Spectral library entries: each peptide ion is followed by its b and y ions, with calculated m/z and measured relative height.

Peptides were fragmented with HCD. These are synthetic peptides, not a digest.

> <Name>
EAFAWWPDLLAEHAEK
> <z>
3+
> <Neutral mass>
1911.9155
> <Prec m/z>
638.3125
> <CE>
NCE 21
m/e Intensity Ion
654.833 100 y11²⁺
747.872 57 y12²⁺
561.793 36 y10²⁺
783.391 24 y13²⁺
856.925 17 y14²⁺
1122.579 14 y10
201.087 8 b2
348.155 5 b3
684.331 4 y6
419.193 4 b4
605.272 2 b5
797.415 2 y7
455.753 1 y8²⁺
892.444 1 y15²⁺
910.499 1 y8
791.351 1 b6
484.251 1 y4
147.113 1 y1
1025.526 1 y9
613.294 1 y5
399.211 1 y7²⁺
513.267 1 y9²⁺
347.193 1 y3

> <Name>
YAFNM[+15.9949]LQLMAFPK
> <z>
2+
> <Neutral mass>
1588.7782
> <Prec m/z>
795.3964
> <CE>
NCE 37
m/e Intensity Ion
244.166 100 y2
235.108 37 b2
391.234 31 y3
947.538 23 y8
593.312 19 y5
834.454 18 y7
706.396 17 y6
147.113 16 y1
462.271 15 y4
382.176 4 b3
643.254 3 b5
1094.574 3 y9
1208.617 2 y10
997.481 2 b8
496.219 1 b4

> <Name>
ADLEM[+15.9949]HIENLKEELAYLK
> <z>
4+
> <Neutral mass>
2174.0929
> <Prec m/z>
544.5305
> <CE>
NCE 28
m/e Intensity Ion
663.684 100 y16³⁺
702.026 63 y17³⁺
187.071 22 b2
625.989 20 y15³⁺
582.975 18 y14³⁺
865.467 11 y7
800.441 9 y13²⁺
675.369 8 y11²⁺
147.113 7 y1
731.911 6 y12²⁺
873.958 4 y14²⁺
736.424 4 y6
260.197 4 y2
494.297 4 y4
610.848 3 y10²⁺
938.480 3 y15²⁺
497.284 3 y8²⁺
423.260 3 y3
533.963 3 y13³⁺
300.155 2 b3
607.381 2 y5
993.562 2 y8
876.927 1 b15²⁺
841.409 1 b14²⁺
553.826 1 y9²⁺
784.867 1 b13²⁺
713.292 1 b6
535.235 1 b9²⁺
429.198 1 b4

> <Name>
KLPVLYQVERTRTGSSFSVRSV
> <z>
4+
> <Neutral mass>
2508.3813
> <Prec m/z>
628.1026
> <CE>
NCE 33
m/e Intensity Ion
756.741 100 y20³⁺
724.390 17 y19³⁺
691.368 15 y18³⁺
794.436 10 y21³⁺
242.186 6 b2
653.673 4 y17³⁺
118.086 3 y1
205.118 2 y2
720.389 2 y13²⁺
798.108 1 b21³⁺
642.339 1 y12²⁺
599.318 1 y16³⁺
547.320 1 y5
480.595 1 y13³⁺
1026.521 1 y10
1036.548 1 y18²⁺
834.445 1 y15²⁺
868.452 1 y8
784.911 1 y14²⁺
925.474 1 y9
361.219 1 y3
898.474 1 y16²⁺
781.420 1 y7
591.815 1 y11²⁺
339.239 1 b3
513.764 1 y10²⁺

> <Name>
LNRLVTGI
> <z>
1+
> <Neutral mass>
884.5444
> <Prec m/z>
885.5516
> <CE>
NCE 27
m/e Intensity Ion
772.468 100 y7
384.235 25 b3
596.388 9 b5
754.457 7 b7
290.171 7 y3
658.425 7 y6
497.319 6 b4
697.436 5 b6

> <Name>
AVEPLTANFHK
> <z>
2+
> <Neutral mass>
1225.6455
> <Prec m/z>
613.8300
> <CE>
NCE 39
m/e Intensity Ion
147.113 100 y1
171.113 64 b2
717.368 44 y6
284.172 37 y2
616.320 34 y5
927.505 34 y8
830.452 20 y7
545.283 19 y4
397.208 15 b4
431.240 13 y3

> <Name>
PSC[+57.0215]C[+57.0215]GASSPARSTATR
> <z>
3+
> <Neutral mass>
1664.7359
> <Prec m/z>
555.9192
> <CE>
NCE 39
m/e Intensity Ion
784.849 100 y15²⁺
741.333 56 y14²⁺
581.302 51 y12²⁺
661.318 46 y13²⁺
175.119 35 y1
185.092 17 b2
552.791 13 y11²⁺
473.757 9 y9²⁺
430.241 7 y8²⁺
517.273 7 y10²⁺
448.251 5 y4